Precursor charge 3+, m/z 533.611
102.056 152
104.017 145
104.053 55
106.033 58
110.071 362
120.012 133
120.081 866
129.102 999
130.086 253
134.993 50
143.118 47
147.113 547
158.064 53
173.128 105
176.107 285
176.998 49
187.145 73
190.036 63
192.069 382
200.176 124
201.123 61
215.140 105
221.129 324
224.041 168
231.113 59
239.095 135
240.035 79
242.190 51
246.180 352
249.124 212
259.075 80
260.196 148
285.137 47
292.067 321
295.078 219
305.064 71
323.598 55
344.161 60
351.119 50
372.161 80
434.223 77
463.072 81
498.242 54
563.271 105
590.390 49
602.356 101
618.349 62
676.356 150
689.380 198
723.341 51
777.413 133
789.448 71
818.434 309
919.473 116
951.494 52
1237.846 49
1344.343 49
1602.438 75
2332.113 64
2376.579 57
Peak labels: y1-H2O at 129.10, y1 at 147.11, imm H at 110.07, y2 at 246.18, y1-NH3 at 130.09, imm E at 102.06, y6 at 676.36, y7 at 777.41, a2 at 200.18, b11(2+) at 563.27, imm M at 104.05, b7 at 723.34
Best candidate: KVDGHEGVTAMIDVK (highly likely, 90%)
Share of listed intensity explained: 35%
Bond coverage: 6 of 14
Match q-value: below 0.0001
Source protein: Uncharacterized HTH-type transcriptional regulator YugG (yugG, O05236)
Species: Bacillus subtilis
Observed mass: 1597.811 Da

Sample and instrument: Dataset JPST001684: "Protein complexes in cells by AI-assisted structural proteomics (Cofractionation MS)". The sample was sourced from Bacillus subtilis subsp. subtilis str. 168. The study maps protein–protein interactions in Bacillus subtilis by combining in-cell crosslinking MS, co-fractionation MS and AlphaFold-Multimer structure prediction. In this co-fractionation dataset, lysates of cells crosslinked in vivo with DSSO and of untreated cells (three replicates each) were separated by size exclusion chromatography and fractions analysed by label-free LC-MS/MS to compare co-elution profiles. B. subtilis 168 cells crosslinked in cell with DSSO or untreated, lysed, native size-exclusion co-fractionation, trypsin digestion, C18 cleanup; label-free LC-MS/MS on Q Exactive HF with Ultimate 3000, 90 min gradient; MaxQuant peak lists. Sample details: strain: 168. Proteins were digested with trypsin.